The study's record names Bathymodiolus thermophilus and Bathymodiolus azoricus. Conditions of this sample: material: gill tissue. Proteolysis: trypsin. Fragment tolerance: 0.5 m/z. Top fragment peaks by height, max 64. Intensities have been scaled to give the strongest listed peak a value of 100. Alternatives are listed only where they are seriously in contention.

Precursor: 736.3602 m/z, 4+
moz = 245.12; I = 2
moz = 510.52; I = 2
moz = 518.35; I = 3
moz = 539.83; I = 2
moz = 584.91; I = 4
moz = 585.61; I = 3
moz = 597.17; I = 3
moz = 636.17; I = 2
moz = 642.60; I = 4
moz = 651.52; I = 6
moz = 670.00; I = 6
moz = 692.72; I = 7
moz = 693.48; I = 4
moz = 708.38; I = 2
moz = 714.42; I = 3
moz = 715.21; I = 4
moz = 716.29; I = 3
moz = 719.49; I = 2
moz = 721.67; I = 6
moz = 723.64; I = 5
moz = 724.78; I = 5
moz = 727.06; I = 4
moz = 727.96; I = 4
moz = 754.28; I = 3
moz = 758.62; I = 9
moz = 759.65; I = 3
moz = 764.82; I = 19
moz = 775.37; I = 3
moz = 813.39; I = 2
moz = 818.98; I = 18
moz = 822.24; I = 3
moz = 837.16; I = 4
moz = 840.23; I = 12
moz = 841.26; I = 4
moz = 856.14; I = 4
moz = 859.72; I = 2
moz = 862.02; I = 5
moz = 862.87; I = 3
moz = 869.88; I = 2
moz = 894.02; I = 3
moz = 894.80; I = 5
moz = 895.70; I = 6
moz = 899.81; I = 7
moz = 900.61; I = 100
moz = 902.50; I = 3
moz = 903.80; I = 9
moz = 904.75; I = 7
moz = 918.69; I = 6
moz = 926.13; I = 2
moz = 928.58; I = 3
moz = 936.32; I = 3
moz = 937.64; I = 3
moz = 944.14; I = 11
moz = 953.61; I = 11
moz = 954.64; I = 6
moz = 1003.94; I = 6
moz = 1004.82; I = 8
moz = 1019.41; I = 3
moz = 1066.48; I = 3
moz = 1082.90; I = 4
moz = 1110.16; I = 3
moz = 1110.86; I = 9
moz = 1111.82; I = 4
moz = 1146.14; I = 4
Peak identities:
245.12: b2
758.62: y13^2+
764.82: y21^3+
813.39: y7
818.98: y22^3+
840.23: y14^2+
903.80: y15^2+
936.32: b9
944.14: y25^3+
953.61: y16^2+
1019.41: b10-H2O
1110.86: y20^2+
1146.14: y21^2+
Peptide call: LMDEYAGGVTVQYMTNDKLLN[Deamidated]MGLHK
Confidence: uncertain
Lower-ranked matches: LMDEYAGGVTVQYMTN[Deamidated]DKLLNMGLHK - outside chance
The peaks do not settle the modification site.
Neutral mass: 2941.412 Da